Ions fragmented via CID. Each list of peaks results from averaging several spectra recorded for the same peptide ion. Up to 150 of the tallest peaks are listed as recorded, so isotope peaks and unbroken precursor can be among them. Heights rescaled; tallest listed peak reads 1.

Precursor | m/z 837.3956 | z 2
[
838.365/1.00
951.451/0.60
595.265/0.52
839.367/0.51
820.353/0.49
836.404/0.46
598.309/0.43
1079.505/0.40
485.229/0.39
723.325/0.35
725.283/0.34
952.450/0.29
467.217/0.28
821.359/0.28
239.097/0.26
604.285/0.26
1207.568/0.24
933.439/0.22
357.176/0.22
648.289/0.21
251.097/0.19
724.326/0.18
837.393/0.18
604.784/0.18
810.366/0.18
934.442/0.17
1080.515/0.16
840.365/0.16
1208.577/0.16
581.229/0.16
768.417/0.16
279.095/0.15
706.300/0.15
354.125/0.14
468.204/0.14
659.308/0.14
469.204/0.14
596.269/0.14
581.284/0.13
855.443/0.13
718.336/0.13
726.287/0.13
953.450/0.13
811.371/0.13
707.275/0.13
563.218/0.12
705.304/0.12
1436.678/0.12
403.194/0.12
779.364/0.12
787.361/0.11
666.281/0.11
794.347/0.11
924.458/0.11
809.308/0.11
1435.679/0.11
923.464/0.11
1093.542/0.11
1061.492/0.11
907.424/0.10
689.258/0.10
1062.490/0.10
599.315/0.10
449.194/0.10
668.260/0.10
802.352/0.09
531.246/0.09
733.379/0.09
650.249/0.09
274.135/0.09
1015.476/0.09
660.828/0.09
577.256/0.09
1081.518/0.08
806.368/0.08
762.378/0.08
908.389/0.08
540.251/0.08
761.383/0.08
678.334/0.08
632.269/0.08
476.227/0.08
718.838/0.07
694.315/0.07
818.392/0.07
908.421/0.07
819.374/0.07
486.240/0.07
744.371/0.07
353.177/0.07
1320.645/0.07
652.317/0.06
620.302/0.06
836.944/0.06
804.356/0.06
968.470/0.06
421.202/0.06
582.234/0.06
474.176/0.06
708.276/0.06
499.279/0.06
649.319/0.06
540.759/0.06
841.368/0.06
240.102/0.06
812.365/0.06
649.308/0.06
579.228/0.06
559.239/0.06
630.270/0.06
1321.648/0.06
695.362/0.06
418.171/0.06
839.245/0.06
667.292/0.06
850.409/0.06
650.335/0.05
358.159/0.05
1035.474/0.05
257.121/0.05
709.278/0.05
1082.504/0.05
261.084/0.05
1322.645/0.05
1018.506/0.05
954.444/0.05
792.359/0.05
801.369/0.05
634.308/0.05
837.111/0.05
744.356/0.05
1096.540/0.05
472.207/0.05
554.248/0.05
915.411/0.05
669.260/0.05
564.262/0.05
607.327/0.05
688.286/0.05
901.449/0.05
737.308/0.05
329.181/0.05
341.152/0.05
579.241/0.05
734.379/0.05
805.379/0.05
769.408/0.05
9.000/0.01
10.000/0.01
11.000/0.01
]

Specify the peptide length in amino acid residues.
Residues: 15.

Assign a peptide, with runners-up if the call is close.
TATFC(+57.02)SGILQQLDYG (firm, 99%)

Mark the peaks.
y2 239.097; y2 isotope 240.102; int. DY-CO 251.097; int. QQ 257.121; b3 274.135; int. DY 279.095; y3 354.125; int. QLD 357.176; b4-H2O 403.194; int. C(+57.02)SGI 418.171; b4 421.202; y4-H2O 449.194; y4 467.217; int. QQLD 485.229; int. QQLD isotope 486.240; b5-H2O 563.218; y5-H2O 577.256; b5 581.229; b5 isotope 582.234; y5 595.265; y5 isotope 596.269; b6-H2O 650.249; b6 668.260; b6 isotope 669.260; y6-H2O 705.304; y6-NH3 706.300; b7-H2O 707.275; b7-H2O isotope 708.276; b7-H2O 2nd isotope 709.278; y6 723.325; y6 isotope 724.326; b7 725.283; b7 isotope 726.287; y7-H2O 818.392; y7-NH3 819.374; b8-H2O 820.353; b8-H2O isotope 821.359; p++ 837.393; a9 923.464; a9 isotope 924.458; b9-H2O 933.439; b9-H2O isotope 934.442; b9 951.451; b9 isotope 952.450; b9 2nd isotope 953.450; b9 3rd isotope 954.444; b10-H2O 1061.492; b10-H2O isotope 1062.490; b10 1079.505; b10 isotope 1080.515; b10 2nd isotope 1081.518; b10 3rd isotope 1082.504; y10 1093.542; b11 1207.568; b11 isotope 1208.577; b12 1320.645; b12 isotope 1321.648; b12 2nd isotope 1322.645; b13 1435.679; b13 isotope 1436.678

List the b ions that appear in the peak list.
b3, b4, b5, b6, b7, b9, b10, b11, b12 and b13.

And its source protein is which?
Eukaryotic initiation factor 4A (Q41741), residues 88 to 102.